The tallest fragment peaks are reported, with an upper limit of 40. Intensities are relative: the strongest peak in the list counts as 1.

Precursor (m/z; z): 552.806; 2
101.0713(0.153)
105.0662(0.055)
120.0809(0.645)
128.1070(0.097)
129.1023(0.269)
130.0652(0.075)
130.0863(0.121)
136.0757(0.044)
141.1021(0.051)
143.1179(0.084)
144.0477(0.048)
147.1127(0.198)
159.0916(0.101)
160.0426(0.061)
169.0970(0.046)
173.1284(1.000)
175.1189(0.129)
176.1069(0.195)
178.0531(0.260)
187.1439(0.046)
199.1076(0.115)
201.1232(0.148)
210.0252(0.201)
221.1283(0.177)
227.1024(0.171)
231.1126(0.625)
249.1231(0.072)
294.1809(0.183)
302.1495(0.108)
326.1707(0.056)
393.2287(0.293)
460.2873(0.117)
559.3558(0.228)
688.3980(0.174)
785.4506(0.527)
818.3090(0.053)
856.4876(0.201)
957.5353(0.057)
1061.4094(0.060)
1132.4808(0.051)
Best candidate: FTAPEVTAIR, very strong, 99%
Chemical formula: C50H81N13O15
Matched intensity: 68%
Bond coverage: 7 of 9
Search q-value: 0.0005
Source protein: SCO-spondin (BOX15_Mlig000138g1, A0A267FNX5)
Residues: 2662-2671
Precursor neutral mass: 1103.597 Da
Peak annotations: 173.1284 (int VT-CO); 120.0809 (imm F); 231.1126 (b2-H2O); 785.4506 (y7); 393.2287 (y7 2+); 559.3558 (y5); 856.4876 (y8); 221.1283 (a2); 688.3980 (y6); 227.1024 (int PE); 201.1232 (int VT); 175.1189 (y1); 460.2873 (y4); 199.1076 (int PE-CO); 302.1495 (b3-H2O); 249.1231 (b2); 957.5353 (y9); 326.1707 (int PEV); 141.1021 (int AP-CO); 169.0970 (int AP)

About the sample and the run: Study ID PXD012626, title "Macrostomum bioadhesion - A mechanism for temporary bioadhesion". The biological source of the sample is Macrostomum lignano. Recorded for this sample: strain: DV1; material: adhesive footprints. The protease used was trypsin. Instrument: Q Exactive, HCD.